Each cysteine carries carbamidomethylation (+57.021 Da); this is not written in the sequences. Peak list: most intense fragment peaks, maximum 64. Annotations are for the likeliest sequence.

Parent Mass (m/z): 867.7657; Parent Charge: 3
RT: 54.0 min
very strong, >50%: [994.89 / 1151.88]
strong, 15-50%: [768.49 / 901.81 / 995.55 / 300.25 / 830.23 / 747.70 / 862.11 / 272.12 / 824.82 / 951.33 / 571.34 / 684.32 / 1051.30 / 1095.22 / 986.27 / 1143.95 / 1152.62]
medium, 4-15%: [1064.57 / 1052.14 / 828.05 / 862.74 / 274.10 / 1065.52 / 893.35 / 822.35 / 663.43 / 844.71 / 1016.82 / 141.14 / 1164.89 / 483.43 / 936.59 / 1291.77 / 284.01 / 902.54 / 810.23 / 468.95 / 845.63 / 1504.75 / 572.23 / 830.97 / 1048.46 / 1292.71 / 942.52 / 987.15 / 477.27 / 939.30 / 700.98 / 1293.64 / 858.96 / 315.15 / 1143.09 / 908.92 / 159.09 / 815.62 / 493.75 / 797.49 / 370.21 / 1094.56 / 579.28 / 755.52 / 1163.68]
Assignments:
ion	m/z
immonium W	159.09
a2	272.12
y2	274.10
b2	300.25
y8^2	468.95
y5	571.34
y5 isotope	572.23
y18^3	663.43
y6 or b6-NH3	684.32
y13^2	747.70
y21^3	768.49
y22^3	830.23
y15^2	844.71
p-H2O^3	862.11
y16^2 or b16^2	901.81
y8	936.59
y17^2	951.33
y18^2	994.89
y19^2	1051.30
y9	1064.57
y9 isotope	1065.52
y20^2	1094.56
y21^2	1151.88
y10	1163.68
b21^2	1164.89
y11	1291.77
y11 isotope	1292.71
Top hit: IWNSLSVNGHSDQVQHDLPAEVR
Confidence: confident
Modifications: none
Formula: C112H173N35O37
Calculated mass: 2600.2732 Da
Error: +0.8 ppm
Bond coverage: 14 of 22
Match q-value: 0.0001
Organism: Methylorubrum extorquens

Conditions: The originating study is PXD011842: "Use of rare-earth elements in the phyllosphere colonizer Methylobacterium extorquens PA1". Source species: Methylorubrum extorquens PA1. Conditions of this sample: strain: PA1; material: bacterial cells; setting: in planta (Arabidopsis thaliana phyllosphere). The protease used was trypsin. Instrument: Orbitrap Fusion; fragmentation: HCD. MS2 resolution: low (0.5 m/z tolerance).